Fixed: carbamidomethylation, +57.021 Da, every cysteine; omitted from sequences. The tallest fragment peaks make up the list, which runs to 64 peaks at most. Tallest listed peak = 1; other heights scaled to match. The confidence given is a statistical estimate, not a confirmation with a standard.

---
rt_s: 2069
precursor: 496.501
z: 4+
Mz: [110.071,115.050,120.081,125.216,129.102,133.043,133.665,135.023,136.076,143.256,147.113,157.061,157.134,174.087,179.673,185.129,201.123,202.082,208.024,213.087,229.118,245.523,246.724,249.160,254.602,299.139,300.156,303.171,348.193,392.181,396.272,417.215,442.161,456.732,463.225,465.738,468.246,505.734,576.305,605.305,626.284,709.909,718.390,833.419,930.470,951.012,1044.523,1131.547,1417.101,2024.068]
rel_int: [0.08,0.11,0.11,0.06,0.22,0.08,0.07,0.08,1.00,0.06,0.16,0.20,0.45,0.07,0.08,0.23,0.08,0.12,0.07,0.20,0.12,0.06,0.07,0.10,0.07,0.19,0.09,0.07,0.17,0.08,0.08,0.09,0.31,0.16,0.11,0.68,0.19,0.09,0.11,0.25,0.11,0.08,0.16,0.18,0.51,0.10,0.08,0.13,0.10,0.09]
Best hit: ALYYDLISNPDIHGTYK
Confidence: 0.99
Next best: -
Formula: C92H135N21O28
Theoretical neutral mass: 1981.9785 Da
Share of listed intensity explained: 71%
Bonds covered: 11 of 16
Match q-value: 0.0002
Protein match: Pigment epithelium-derived factor (SERPINF1, Q95121)
Protein positions: 105-121
Organism: Bos taurus
Measured neutral mass: 1981.975 Da
Residues the ladder does not order: A1-L2, Y4-D5, G14-Y16
Peak annotations: 110.071 is immonium H; 129.102 is y1-H2O; 136.076 is immonium Y; 147.113 is y1; 157.134 is a2; 174.087 is SN-CO internal; 185.129 is b2; 201.123 is IS internal; 202.082 is SN internal; 213.087 is PD internal; 229.118 is DL internal; 348.193 is b3; 392.181 is YDL internal; 417.215 is y7^2+; 442.161 is YYD internal; 456.732 is y8-H2O^2+; 465.738 is y8^2+; 468.246 is y4; 605.305 is y5; 626.284 is b5; 718.390 is y6; 833.419 is y7; 930.470 is y8; 1044.523 is y9; 1131.547 is y10

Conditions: Proteins were subjected to digestion with trypsin. Measured on Q Exactive.